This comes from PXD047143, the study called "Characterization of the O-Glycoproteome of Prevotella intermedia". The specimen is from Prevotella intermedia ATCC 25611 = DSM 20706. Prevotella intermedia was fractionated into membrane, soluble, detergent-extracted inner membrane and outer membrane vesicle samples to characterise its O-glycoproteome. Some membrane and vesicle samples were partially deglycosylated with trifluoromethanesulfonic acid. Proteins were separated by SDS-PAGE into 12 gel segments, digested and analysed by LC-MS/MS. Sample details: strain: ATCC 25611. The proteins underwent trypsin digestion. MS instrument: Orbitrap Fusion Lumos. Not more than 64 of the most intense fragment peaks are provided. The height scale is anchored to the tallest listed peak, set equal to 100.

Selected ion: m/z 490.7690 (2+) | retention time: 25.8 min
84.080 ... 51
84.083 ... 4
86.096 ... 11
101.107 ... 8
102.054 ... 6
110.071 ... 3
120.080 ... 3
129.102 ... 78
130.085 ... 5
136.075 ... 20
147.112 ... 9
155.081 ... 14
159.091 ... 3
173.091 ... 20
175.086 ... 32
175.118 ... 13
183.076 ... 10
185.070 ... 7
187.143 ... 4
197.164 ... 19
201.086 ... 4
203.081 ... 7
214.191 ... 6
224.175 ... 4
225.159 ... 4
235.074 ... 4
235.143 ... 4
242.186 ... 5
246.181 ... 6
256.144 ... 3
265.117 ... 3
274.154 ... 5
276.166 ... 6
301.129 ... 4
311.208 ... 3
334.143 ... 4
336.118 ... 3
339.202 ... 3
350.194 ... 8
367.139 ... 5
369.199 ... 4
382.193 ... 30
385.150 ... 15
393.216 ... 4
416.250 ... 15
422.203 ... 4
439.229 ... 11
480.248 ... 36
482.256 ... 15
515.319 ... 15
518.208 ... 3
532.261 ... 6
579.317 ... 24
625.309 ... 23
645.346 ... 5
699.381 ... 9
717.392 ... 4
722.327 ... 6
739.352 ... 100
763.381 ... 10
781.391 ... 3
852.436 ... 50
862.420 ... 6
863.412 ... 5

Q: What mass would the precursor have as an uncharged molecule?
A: That works out to 979.523 Da: (m/z − 1.00728) × 2.

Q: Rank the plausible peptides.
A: KINWYTR
Match confidence: confident, 99%

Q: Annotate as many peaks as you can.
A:
739.352: y5
84.080: imm(K-17)
852.436: y6
625.309: y4
136.075: imm(Y)
482.256: precursor-17^2+
175.118: y1
439.229: y3
86.096: imm(L/I)
101.107: a1
722.327: y5-17
276.166: y2
214.191: a2
242.186: b2
224.175: b2-18
422.203: y3-17
225.159: b2-17
339.202: b3-17
159.091: imm(W)

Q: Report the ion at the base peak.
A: The ion at m/z 739.352 is y5, corresponding to the last 5 residues (NWYTR), charge 1+.

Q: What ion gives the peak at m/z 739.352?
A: m/z 739.352 is labelled y5, which refers to the last 5 residues (NWYTR), charge 1+.

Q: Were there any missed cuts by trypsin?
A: The chain stayed uncut after K1, which makes 1.